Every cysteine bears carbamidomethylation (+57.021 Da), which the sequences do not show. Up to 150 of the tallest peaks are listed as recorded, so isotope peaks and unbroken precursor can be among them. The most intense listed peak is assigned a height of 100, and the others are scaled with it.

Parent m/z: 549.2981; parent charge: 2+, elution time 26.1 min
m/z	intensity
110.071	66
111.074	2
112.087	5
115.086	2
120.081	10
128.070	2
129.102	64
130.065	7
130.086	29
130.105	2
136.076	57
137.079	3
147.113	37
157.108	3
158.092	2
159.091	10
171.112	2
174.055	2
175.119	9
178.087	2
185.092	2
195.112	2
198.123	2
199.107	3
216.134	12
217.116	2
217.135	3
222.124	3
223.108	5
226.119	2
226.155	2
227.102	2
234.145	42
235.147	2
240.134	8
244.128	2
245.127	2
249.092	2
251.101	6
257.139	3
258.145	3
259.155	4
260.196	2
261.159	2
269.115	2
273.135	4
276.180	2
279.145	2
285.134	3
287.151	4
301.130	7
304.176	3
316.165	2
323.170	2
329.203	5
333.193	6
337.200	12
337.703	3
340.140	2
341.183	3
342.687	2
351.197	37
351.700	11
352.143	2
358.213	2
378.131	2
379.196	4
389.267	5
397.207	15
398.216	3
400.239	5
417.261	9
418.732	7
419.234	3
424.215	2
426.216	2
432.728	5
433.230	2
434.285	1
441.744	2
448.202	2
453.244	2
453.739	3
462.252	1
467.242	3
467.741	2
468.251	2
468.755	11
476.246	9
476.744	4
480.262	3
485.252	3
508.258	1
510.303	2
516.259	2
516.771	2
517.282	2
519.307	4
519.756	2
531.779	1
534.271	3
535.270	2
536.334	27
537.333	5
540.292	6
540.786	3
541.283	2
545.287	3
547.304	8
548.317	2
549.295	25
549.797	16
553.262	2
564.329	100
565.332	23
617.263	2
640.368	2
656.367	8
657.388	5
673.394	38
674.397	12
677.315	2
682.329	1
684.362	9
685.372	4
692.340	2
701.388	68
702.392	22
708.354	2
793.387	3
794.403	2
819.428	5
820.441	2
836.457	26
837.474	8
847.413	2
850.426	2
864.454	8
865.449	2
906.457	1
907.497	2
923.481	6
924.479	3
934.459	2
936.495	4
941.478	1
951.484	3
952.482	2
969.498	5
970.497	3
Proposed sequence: RFLFHYSK 0.99
PTMs: none; Formula: C54H76N14O11; Precursor mass error: -0.1 ppm; Explained intensity: 78%; Bond coverage: 6 of 7; Observed mass: 1096.582 Da; Order taken from the database: R1-F2
Matched peaks: 147.113 y_1 | 234.145 y_2 | 397.207 y_3 | 534.271 y_4 | 304.176 b_2 | 417.261 b_3 | 564.329 b_4 | 701.388 b_5 | 351.197 b_5 2+ | 864.454 b_6 | 432.728 b_6 2+ | 951.484 b_7 | 476.246 b_7 2+ | 129.102 y_1-H2O | 130.086 y_1-NH3 | 216.134 y_2-H2O | 217.116 y_2-NH3 | 379.196 y_3-H2O | 516.259 y_4-H2O | 923.481 y_7-H2O | 287.151 b_2-NH3 | 547.304 b_4-NH3 | 684.362 b_5-NH3 | 342.687 b_5-NH3 2+ | 424.215 b_6-NH3 2+ | 934.459 b_7-NH3 | 467.242 b_7-H2O 2+ | 276.180 a_2 | 389.267 a_3 | 536.334 a_4 | 673.394 a_5 | 836.457 a_6 | 540.292 precursor-H2O 2+ | 540.786 precursor-NH3 2+ | 549.295 precursor 2+ | 223.108 int(YS-CO) | 251.101 int(YS) | 257.139 int(FH-CO) | 261.159 int(FL) | 273.135 int(HY-CO) | 285.134 int(FH) | 301.130 int(HY) | 398.216 int(LFH) | 545.287 int(FLFH) | 110.071 immonium H | 112.087 immonium R-NH3 | 120.081 immonium F | 136.076 immonium Y | 111.074 immonium H iso1 | 130.105 y_1-H2O iso1 | 137.079 immonium Y iso1 | 217.135 y_2-H2O iso1 | 235.147 y_2 iso1 | 351.700 b_5 2+ iso1 | 433.230 b_6 2+ iso1 | 467.741 b_7-H2O 2+ iso1 | 476.744 b_7 2+ iso1 | 535.270 y_4 iso1 | 537.333 a_4 iso1 | 541.283 precursor-NH3 2+ iso1 | 549.797 precursor 2+ iso1 | 565.332 b_4 iso1 | 674.397 a_5 iso1 | 702.392 b_5 iso1 | 924.479 y_7-H2O iso1 | 952.482 b_7 iso1

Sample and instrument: Sample conditions: run type: standard. Fragment ions were generated by HCD. Sample: chemically synthesised peptides.